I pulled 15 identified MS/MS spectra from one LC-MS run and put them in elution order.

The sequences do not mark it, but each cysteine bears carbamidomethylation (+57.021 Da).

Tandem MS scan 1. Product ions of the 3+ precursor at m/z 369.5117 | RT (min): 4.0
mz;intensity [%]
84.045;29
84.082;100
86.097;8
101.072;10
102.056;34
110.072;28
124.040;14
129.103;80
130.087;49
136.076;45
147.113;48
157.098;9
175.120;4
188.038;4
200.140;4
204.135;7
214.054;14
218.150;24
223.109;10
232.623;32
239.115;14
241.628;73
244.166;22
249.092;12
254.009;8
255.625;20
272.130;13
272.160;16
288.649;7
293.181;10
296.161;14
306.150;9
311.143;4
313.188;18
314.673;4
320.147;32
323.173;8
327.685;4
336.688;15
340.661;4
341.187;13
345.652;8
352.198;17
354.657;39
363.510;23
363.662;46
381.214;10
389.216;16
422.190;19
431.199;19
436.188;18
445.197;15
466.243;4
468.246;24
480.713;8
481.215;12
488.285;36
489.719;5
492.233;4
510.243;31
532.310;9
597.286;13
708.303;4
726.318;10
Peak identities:
- 84.045: Imm-E-H2O
- 84.082: Imm-K-NH3
- 102.056: a1
- 110.072: Imm-H
- 129.103: y1-H2O
- 130.087: y1-NH3
- 136.076: Imm-Y
- 147.113: y1
- 200.140: y2-H2O
- 218.150: y2
- 255.625: b4^2
- 311.143: b5-H2O^2
- 320.147: b5^2
- 354.657: b6-H2O^2
- 363.510: parent-H2O^3
- 363.662: b6^2
- 381.214: y3
- 436.188: b7-H2O^2
- 445.197: b7^2
- 468.246: y4
- 480.713: b8^2
- 492.233: b4-H2O
- 510.243: b4
- 597.286: y5
- 708.303: b6-H2O
- 726.318: b6
Candidate: ERSHESYAK [99%]
Precursor mass error: -1.8 ppm | Explained intensity: 59% | Backbone bonds with an ion: 5 of 8 | Taxon: Mus musculus | Precursor neutral mass: 1105.513 Da | Order not shown by the fragments: E1-H4

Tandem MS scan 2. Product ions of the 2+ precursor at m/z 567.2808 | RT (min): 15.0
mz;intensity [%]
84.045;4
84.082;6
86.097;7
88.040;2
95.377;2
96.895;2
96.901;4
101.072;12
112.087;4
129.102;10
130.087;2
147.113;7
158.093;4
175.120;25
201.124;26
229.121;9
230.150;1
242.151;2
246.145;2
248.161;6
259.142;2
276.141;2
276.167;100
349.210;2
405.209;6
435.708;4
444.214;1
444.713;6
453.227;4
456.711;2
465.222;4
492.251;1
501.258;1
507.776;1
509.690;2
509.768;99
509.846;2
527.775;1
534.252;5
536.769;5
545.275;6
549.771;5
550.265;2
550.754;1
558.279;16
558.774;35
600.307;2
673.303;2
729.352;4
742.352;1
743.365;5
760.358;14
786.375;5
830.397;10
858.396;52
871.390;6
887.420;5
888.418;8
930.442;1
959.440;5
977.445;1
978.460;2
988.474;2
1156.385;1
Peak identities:
- 84.045: Imm-E-H2O
- 86.097: Imm-L/I
- 88.040: a1
- 101.072: Imm-Q
- 112.087: Imm-R-NH3
- 158.093: y1-NH3
- 175.120: y1
- 201.124: a2
- 229.121: b2
- 242.151: int LQ
- 259.142: y2-NH3
- 276.167: y2
- 405.209: y3
- 444.214: b4
- 444.713: y7-NH3^2
- 453.227: y7^2
- 501.258: y8-NH3^2
- 509.768: y8^2
- 534.252: y4
- 558.279: parent-H2O^2
- 558.774: parent-NH3^2
- 600.307: b5
- 729.352: b6
- 760.358: y6-NH3
- 830.397: a7
- 858.396: b7
- 888.418: y7-NH3
- 959.440: b8
Candidate: DLQSREETR [99%]
Precursor mass error: -0.2 ppm | Explained intensity: 81% | Backbone bonds with an ion: 7 of 8 | Taxon: Mus musculus | Precursor neutral mass: 1132.547 Da | Order not shown by the fragments: Q3-S4
Probable second peptide in the scan: NRDGETLTTK, charge 2, m/z 567.79; its peaks: y1 147.113, y2 248.161, y3 349.210, b7 786.375, b8 887.420, b9 988.474

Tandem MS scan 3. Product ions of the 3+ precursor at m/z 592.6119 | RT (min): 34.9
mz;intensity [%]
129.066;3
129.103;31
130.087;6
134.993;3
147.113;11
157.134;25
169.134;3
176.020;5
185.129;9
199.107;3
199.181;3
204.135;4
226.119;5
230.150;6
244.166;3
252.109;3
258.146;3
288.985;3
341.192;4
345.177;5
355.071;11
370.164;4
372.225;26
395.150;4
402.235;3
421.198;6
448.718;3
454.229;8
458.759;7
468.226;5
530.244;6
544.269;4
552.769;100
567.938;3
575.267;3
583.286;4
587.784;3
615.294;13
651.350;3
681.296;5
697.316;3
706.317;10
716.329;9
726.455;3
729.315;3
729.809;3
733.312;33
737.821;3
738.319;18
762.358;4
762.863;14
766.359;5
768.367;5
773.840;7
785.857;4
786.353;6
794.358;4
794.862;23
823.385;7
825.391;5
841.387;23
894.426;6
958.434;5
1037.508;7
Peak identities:
- 129.103: y1-H2O
- 130.087: y1-NH3
- 147.113: y1
- 230.150: b2
- 244.166: y2
- 345.177: b3
- 370.164: b6^2
- 395.150: int PCH
- 421.198: y7^2
- 468.226: b8^2
- 587.784: y10^2
- 615.294: y5
- 716.329: y12^2
- 773.840: y13^2
- 823.385: y7-H2O
- 841.387: y7
- 1037.508: y9
Candidate: TKDPCHPVPEPCNPK [99%]
Precursor mass error: +0.4 ppm | Explained intensity: 26% | Backbone bonds with an ion: 8 of 14 | Taxon: Mus musculus | Precursor neutral mass: 1774.814 Da | Order not shown by the fragments: T1-K2, P4-C5, P7-V8, P9-E10, P11-N13

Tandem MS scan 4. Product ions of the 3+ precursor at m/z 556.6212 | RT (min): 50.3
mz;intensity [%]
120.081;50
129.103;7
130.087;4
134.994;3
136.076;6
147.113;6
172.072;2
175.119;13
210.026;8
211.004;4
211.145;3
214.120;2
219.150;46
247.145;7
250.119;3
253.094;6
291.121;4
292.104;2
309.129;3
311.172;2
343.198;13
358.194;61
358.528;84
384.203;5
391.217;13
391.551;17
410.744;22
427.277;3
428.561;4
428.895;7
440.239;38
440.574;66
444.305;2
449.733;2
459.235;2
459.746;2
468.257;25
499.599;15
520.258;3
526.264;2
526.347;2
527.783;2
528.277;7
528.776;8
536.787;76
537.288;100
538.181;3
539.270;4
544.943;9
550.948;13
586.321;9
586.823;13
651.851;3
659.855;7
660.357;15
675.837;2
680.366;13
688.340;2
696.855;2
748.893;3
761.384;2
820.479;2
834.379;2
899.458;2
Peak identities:
- 129.103: y1-H2O
- 130.087: y1-NH3
- 147.113: y1
- 172.072: b2
- 291.121: b3-H2O
- 292.104: b3-NH3
- 309.129: b3
- 499.599: y13^3
- 550.948: parent-NH3^3
- 586.321: y10-NH3^2
- 651.851: y11^2
- 680.366: y12^2
- 688.340: b13-NH3^2
- 696.855: b13^2
- 748.893: y13^2
- 761.384: b14^2
Candidate: GNHGNISSRLLENEK [90%]
Precursor mass error: +1.8 ppm | Explained intensity: 10% | Backbone bonds with an ion: 5 of 14 | Taxon: Mus musculus | Precursor neutral mass: 1666.842 Da | Order not shown by the fragments: G1-N2, N5-N13

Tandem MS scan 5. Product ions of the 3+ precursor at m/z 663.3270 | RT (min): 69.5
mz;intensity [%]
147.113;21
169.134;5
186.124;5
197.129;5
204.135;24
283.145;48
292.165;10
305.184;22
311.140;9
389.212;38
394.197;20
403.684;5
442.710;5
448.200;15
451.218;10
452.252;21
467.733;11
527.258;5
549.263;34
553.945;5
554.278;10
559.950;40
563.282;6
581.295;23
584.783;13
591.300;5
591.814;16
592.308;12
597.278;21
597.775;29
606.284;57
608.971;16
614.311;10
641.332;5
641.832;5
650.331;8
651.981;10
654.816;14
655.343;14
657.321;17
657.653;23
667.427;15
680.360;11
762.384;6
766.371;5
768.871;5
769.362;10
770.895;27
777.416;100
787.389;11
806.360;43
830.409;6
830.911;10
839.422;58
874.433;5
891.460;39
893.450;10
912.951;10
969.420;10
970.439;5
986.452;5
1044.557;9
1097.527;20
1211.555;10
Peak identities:
- 147.113: y1
- 169.134: int PV-CO
- 186.124: y2-H2O
- 197.129: int PV
- 204.135: y2
- 283.145: a2
- 292.165: int YK
- 305.184: y3
- 311.140: b2
- 389.212: y7^2
- 403.684: b6^2
- 448.200: b3
- 452.252: y4
- 549.263: b8^2
- 559.950: y14^3
- 563.282: y5-H2O
- 581.295: y5
- 591.814: y10^2
- 597.278: b9-H2O^2
- 597.775: b9-NH3^2
- 606.284: b9^2
- 608.971: y15^3
- 654.816: b10^2
- 657.321: parent-H2O^3
- 657.653: parent-NH3^3
- 680.360: y6
- 762.384: y13-NH3^2
- 768.871: b12^2
- 770.895: y13^2
- 777.416: y7
- 806.360: b6
- 830.911: y14-NH3^2
- 839.422: y14^2
- 874.433: y8-NH3
- 891.460: y8
- 912.951: y15^2
- 969.420: b7
- 1097.527: b8
- 1211.555: b9
Candidate: YFHSRDYKNPVEFTGK [99%]
Precursor mass error: +0.2 ppm | Explained intensity: 80% | Backbone bonds with an ion: 13 of 15 | Taxon: Mus musculus | Precursor neutral mass: 1986.959 Da | Order not shown by the fragments: S4-D6

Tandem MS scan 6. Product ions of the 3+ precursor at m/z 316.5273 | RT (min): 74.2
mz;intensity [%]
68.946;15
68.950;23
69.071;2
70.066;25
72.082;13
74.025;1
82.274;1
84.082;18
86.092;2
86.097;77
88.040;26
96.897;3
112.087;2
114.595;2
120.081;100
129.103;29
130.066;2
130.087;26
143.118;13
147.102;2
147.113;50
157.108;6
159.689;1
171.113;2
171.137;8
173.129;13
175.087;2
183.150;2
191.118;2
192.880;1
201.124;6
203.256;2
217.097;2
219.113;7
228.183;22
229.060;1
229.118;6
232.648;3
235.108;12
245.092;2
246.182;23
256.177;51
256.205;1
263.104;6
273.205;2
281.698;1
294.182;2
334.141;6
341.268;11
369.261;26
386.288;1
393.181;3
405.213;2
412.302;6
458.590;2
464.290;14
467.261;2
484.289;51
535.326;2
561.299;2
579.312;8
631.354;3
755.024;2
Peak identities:
- 72.082: Imm-V
- 84.082: Imm-K-NH3
- 86.097: Imm-L/I
- 88.040: Imm-D
- 112.087: Imm-R-NH3
- 120.081: Imm-F
- 129.103: y1-H2O
- 130.087: y1-NH3
- 143.118: int AV-CO
- 147.113: y1
- 171.113: int AV
- 191.118: int FA-CO
- 201.124: int ID-CO
- 219.113: int FA
- 228.183: a2
- 229.118: int ID
- 232.648: y4^2
- 235.108: int DF-CO
- 246.182: y2
- 256.177: b2
- 263.104: int DF
- 334.141: int DFA
- 341.268: a3
- 369.261: b3
- 464.290: y4
- 467.261: b4-NH3
- 484.289: b4
- 561.299: y5-H2O
- 579.312: y5
- 631.354: b5
Candidate: RVIDFAVK [99%]
Precursor mass error: +0.1 ppm | Explained intensity: 81% | Backbone bonds with an ion: 6 of 7 | Precursor neutral mass: 946.560 Da | Order not shown by the fragments: R1-V2

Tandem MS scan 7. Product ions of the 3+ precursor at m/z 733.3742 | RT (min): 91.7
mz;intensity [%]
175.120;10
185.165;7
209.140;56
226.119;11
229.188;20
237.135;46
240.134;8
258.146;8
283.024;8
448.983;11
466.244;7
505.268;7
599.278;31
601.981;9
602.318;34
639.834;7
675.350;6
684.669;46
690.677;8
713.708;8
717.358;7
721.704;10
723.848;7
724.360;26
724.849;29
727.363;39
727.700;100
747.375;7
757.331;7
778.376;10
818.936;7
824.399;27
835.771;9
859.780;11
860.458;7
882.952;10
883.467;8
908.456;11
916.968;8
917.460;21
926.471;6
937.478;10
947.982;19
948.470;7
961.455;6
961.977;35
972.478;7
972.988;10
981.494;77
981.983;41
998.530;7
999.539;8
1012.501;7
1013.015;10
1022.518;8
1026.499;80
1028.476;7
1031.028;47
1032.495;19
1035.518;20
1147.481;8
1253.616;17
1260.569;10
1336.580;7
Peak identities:
- 209.140: a2
- 237.135: b2
- 258.146: y2-H2O
- 717.358: b12^2
- 727.363: parent-H2O^3
- 727.700: parent-NH3^3
- 747.375: y7-H2O
- 882.952: b15^2
- 908.456: y16-NH3^2
- 916.968: y16^2
- 917.460: b16-H2O^2
- 926.471: b16^2
- 961.977: b17^2
- 972.478: y17-H2O^2
- 972.988: y17-NH3^2
- 981.494: y17^2
- 1022.518: y18-NH3^2
- 1026.499: b18^2
- 1031.028: y18^2
- 1032.495: b9-H2O
Candidate: HVEAQRAEENIRSLMSAEK [90%]
Precursor mass error: +4.5 ppm | Explained intensity: 51% | Backbone bonds with an ion: 8 of 18 | Taxon: Mus musculus | Precursor neutral mass: 2197.101 Da | Order not shown by the fragments: A4-R12, S13-M15

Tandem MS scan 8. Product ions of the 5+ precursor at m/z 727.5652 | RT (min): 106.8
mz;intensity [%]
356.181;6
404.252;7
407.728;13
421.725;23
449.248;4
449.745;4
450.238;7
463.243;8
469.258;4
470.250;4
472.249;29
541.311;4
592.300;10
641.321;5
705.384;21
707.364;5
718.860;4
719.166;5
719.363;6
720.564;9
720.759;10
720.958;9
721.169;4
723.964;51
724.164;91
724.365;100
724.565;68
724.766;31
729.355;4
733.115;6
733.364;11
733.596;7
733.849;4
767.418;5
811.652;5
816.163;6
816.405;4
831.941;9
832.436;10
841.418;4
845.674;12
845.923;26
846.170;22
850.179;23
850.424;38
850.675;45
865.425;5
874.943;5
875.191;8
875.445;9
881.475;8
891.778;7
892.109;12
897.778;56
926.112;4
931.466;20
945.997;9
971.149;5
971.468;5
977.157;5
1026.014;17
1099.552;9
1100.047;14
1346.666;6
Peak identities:
- 356.181: b3-H2O
- 404.252: y4
- 421.725: b7^2
- 449.248: int IHTP
- 463.243: b8-H2O^2
- 469.258: int HAFI
- 472.249: b8^2
- 541.311: y5
- 592.300: b5
- 705.384: b6
- 718.860: b13^2
- 719.363: b13^2 13C
- 723.964: parent-H2O^5
- 724.164: parent-NH3^5
- 724.365: parent-NH3^5 13C
- 724.565: parent-NH3^5 13C2
- 724.766: parent-NH3^5 13C3
- 733.364: y19^3
- 767.418: y14^2
- 831.941: y15^2
- 832.436: y15^2 13C
- 865.425: y23^3
- 881.475: y16^2
- 897.778: y24^3
- 931.466: y25^3
- 945.997: y17^2
- 1026.014: y18^2
- 1099.552: y19^2
- 1100.047: y19^2 13C
Candidate: HVHAFIHTPTGTHFCEVEQMRNGPPVIHSGIK [90%]
Precursor mass error: +0.4 ppm | Explained intensity: 65% | Backbone bonds with an ion: 13 of 31 | Taxon: Mus musculus | Precursor neutral mass: 3632.790 Da | Order not shown by the fragments: H1-F5, T10-H13, Q19-I27, S29-K32

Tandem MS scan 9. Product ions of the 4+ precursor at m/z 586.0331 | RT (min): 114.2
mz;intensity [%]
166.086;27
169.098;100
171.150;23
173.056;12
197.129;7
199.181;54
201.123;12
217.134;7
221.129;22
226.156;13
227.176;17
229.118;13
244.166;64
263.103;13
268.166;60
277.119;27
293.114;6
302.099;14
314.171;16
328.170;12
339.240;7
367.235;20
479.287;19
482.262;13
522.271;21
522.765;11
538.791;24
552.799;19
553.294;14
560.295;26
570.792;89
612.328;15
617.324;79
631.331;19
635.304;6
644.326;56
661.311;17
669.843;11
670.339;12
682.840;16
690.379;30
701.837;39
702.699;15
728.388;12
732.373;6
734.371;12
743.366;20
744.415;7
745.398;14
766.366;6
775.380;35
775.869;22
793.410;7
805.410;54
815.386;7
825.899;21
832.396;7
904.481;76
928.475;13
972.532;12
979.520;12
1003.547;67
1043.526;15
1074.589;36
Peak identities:
- 199.181: a2
- 227.176: b2
- 302.099: int GDE
- 328.170: y5-NH3^2
- 522.271: y8^2
- 538.791: y9-CH4SO^2
- 570.792: y9^2
- 612.328: y10-CH4SO^2
- 644.326: y10^2
- 669.843: y11-CH4SO^2
- 670.339: y11-CH4SO^2 13C
- 701.837: y11^2
- 766.366: y12-H2O^2
- 775.380: y12^2
- 825.899: y13^2
- 979.520: y8-CH4SO
- 1043.526: y8
Candidate: LLGDEYTFDFPPHHHM[+15.9949]IQK [90%]
Precursor mass error: +1.5 ppm | Explained intensity: 29% | Backbone bonds with an ion: 7 of 18 | Taxon: Mus musculus | Precursor neutral mass: 2340.103 Da | Order not shown by the fragments: G3-Y6, P12-K19

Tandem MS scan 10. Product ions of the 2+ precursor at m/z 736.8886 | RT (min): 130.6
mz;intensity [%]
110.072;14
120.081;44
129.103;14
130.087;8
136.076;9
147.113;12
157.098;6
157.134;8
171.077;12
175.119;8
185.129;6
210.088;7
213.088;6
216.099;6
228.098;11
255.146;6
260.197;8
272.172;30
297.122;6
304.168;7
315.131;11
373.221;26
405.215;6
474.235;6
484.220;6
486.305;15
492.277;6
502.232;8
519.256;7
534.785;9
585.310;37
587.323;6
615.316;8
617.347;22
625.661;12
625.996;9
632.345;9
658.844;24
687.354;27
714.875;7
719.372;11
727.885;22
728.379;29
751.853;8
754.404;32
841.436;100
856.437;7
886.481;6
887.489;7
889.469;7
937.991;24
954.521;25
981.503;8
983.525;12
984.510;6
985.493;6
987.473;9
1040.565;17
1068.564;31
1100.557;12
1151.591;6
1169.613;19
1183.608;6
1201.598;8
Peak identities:
- 110.072: Imm-H
- 120.081: Imm-F
- 129.103: a2
- 157.098: b2
- 175.119: y1
- 216.099: int TN
- 255.146: y2-NH3
- 272.172: y2
- 304.168: b3
- 373.221: y3
- 405.215: b4
- 486.305: y4
- 502.232: b5-NH3
- 519.256: b5
- 534.785: y9^2
- 585.310: y10^2
- 615.316: b6-NH3
- 617.347: y5
- 632.345: b6
- 658.844: y11^2
- 687.354: y12^2
- 719.372: b7
- 727.885: parent-H2O^2
- 728.379: parent-NH3^2
- 754.404: y6
- 841.436: y7
- 856.437: b8
- 954.521: y8
- 987.473: b9
- 1068.564: y9
- 1100.557: b10
- 1151.591: y10-H2O
- 1169.613: y10
- 1201.598: b11
Candidate: VGFTNISHMLTPR [99%]
Precursor mass error: +1.4 ppm | Explained intensity: 71% | Backbone bonds with an ion: 12 of 12 | Taxon: Mus musculus | Precursor neutral mass: 1471.763 Da | Order not shown by the fragments: none

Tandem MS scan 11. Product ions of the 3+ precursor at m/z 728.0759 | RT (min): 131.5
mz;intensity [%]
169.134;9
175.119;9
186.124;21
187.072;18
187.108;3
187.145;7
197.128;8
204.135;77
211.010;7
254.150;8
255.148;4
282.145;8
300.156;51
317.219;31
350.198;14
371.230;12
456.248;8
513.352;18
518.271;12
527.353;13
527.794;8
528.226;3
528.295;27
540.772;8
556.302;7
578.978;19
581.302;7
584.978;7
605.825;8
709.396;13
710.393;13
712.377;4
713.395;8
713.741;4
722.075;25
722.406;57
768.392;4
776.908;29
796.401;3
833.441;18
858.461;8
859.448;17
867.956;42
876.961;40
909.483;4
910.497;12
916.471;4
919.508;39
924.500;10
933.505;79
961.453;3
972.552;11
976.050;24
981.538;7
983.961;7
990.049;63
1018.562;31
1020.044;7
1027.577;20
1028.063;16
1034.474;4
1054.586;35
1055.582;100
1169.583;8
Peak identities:
- 186.124: y2-H2O
- 187.108: y2-NH3
- 204.135: y2
- 254.150: b3-H2O
- 317.219: y3
- 350.198: b6^2
- 371.230: y7-H2O^2
- 456.248: int INVE
- 540.772: b9-NH3^2
- 605.825: b10^2
- 712.377: b12^2
- 722.075: parent-H2O^3
- 722.406: parent-NH3^3
- 768.392: b13-NH3^2
- 776.908: b13^2
- 833.441: b14^2
- 867.956: b15-H2O^2
- 876.961: b15^2
- 924.500: b16-H2O^2
- 933.505: b16^2
- 981.538: b17-NH3^2
- 990.049: b17^2
- 1018.562: b18^2
- 1054.586: y18-NH3^2
Candidate: GTLRRDFNHINVELSLLGK [99%]
Precursor mass error: +1.8 ppm | Explained intensity: 53% | Backbone bonds with an ion: 9 of 18 | Precursor neutral mass: 2181.206 Da | Order not shown by the fragments: G1-D6, F7-I10, N11-V12

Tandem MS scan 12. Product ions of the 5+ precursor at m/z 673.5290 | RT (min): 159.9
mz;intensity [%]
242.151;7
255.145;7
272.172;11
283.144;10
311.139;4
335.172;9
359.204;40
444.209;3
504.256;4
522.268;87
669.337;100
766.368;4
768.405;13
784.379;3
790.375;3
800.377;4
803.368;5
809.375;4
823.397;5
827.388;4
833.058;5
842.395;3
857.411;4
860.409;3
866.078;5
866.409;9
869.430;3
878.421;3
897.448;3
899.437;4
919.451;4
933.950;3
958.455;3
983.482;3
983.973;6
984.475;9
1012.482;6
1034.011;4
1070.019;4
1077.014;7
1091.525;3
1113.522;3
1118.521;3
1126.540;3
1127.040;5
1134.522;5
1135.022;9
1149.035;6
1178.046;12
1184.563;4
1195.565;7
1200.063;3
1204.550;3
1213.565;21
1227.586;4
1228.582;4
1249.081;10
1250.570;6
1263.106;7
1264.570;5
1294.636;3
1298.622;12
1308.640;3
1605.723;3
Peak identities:
- 242.151: b3
- 255.145: y2-NH3
- 272.172: y2
- 283.144: int FY-CO
- 311.139: int FY
- 335.172: y5^2
- 359.204: y3
- 444.209: b5
- 504.256: y4-H2O
- 522.268: y4
- 669.337: y5
- 768.405: y6
- 866.078: b22^3
- 866.409: b22^3 13C
- 897.448: y7
- 1012.482: y8
- 1298.622: b22^2
- 1308.640: y21-NH3^2
Candidate: VAASDWTFLHCLPRKPEEVDDEVFYSPR [90%]
Precursor mass error: +1.7 ppm | Explained intensity: 59% | Backbone bonds with an ion: 9 of 27 | Taxon: Mus musculus | Precursor neutral mass: 3362.609 Da | Order not shown by the fragments: V1-A3, S4-D5, W6-D20, P27-R28

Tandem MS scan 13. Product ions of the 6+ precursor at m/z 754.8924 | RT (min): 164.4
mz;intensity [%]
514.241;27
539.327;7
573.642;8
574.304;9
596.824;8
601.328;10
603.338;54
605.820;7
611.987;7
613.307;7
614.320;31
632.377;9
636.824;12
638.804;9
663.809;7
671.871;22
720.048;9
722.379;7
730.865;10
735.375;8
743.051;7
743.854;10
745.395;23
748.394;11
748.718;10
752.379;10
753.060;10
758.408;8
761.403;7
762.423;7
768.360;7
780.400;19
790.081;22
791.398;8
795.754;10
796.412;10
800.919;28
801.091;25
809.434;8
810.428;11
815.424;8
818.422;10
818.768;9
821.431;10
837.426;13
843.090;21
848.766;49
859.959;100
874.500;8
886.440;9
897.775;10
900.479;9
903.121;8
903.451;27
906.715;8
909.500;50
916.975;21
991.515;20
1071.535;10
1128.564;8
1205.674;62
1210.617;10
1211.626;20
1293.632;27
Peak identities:
- 514.241: int TQFH
- 573.642: y14^3
- 574.304: int PPHIE
- 603.338: y10^2
- 605.820: b10^2
- 632.377: y5
- 671.871: y11^2
- 752.379: y18^3
- 800.919: y13-NH3^2
- 809.434: y13^2
- 848.766: b22^3
- 859.959: y14^2
- 874.500: y7
- 900.479: y15-H2O^2
- 903.121: b23^3
- 909.500: y15^2
- 916.975: b16^2
- 1205.674: y10
Candidate: TPQIQVYSRHPPENGKPNILNCYVTQFHPPHIEIQMLK [90%]
Precursor mass error: +2.5 ppm | Explained intensity: 47% | Backbone bonds with an ion: 11 of 37 | Taxon: Mus musculus | Precursor neutral mass: 4523.311 Da | Order not shown by the fragments: T1-H10, P11-K16, P17-L20, N21-C22, Q26-F27, P29-H31, I32-E33, I34-K38

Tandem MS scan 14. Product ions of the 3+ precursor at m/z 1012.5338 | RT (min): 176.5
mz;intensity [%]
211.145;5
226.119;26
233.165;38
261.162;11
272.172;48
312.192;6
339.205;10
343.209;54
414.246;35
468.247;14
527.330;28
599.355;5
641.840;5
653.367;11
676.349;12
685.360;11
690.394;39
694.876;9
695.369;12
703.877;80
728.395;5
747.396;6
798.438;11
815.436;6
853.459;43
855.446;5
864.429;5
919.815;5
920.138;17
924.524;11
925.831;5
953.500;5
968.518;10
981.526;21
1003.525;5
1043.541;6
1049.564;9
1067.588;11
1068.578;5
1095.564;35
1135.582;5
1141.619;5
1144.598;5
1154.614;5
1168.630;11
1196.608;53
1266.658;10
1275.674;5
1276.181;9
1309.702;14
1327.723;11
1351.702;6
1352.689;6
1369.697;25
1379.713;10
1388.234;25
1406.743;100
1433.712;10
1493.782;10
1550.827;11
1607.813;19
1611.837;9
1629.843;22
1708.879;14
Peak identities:
- 211.145: int PL
- 226.119: int PQ
- 233.165: a2
- 261.162: b2
- 272.172: y2
- 312.192: int PLT
- 339.205: int PQL
- 343.209: y3
- 414.246: y4
- 468.247: int PQLE
- 527.330: y5
- 599.355: b5
- 653.367: int PQLEGK
- 690.394: y6
- 694.876: y12-H2O^2
- 695.369: y12-NH3^2
- 703.877: y12^2
- 728.395: b6
- 747.396: y13^2
- 815.436: b16^2
- 853.459: y7
- 855.446: b17-NH3^2
- 981.526: y8
- 1095.564: y9
- 1141.619: b10
- 1154.614: y22^2
- 1196.608: y10
- 1266.658: y24-H2O^2
- 1275.674: y24^2
- 1276.181: y24^2 13C
- 1309.702: y11
- 1327.723: b12
- 1379.713: y26-NH3^2
- 1388.234: y26^2
- 1406.743: y12
- 1493.782: y13
- 1607.813: y15
- 1611.837: b16-H2O
- 1629.843: b16
- 1708.879: y16
Candidate: LFPQLEGKVESVTGGSPLTNQYYLAAPR [99%]
Precursor mass error: +1.0 ppm | Explained intensity: 81% | Backbone bonds with an ion: 19 of 27 | Taxon: Mus musculus | Precursor neutral mass: 3034.580 Da | Order not shown by the fragments: L1-F2, P3-Q4, G7-E10, S11-V12, P27-R28

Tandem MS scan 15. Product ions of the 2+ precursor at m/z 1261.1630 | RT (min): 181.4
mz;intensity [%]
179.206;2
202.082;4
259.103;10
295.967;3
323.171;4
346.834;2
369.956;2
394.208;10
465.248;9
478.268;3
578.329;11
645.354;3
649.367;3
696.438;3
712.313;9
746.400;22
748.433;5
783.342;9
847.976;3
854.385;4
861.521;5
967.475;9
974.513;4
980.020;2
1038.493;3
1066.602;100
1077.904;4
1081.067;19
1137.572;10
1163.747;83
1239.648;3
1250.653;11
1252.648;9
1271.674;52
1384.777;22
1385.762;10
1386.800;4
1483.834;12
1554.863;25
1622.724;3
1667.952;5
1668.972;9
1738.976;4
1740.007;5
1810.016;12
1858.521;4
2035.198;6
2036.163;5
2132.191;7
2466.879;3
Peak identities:
- 202.082: b2
- 259.103: b3
- 323.171: int PPGA
- 394.208: int PPGAA
- 465.248: int PPGAAA
- 645.354: y5
- 712.313: b8
- 746.400: y6
- 783.342: b9
- 854.385: b10
- 967.475: b11
- 974.513: y8
- 1038.493: b12
- 1066.602: y21^2
- 1137.572: b13
- 1250.653: b14
- 1252.648: parent-NH3^2
- 1271.674: y11
- 1384.777: y12
- 1483.834: y13
- 1554.863: y14
- 1667.952: y15
- 1738.976: y16
- 1810.016: y17
- 2132.191: y21
Candidate: NSGMPPGAAAIAVLPVTLDTPMNRK [99%]
Precursor mass error: -3.1 ppm | Explained intensity: 65% | Backbone bonds with an ion: 13 of 24 | Taxon: Mus musculus | Precursor neutral mass: 2520.311 Da | Order not shown by the fragments: N1-S2, P5-A8, P15-T17, L18-D19, P21-K25

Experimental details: Sample from Mus musculus. Sample conditions: material: primary hepatocytes; genotype: liver-specific Cluh knockout. The protein sample was treated with trypsin for digestion. The measurements used Q Exactive as the mass spectrometer and HCD for fragmentation.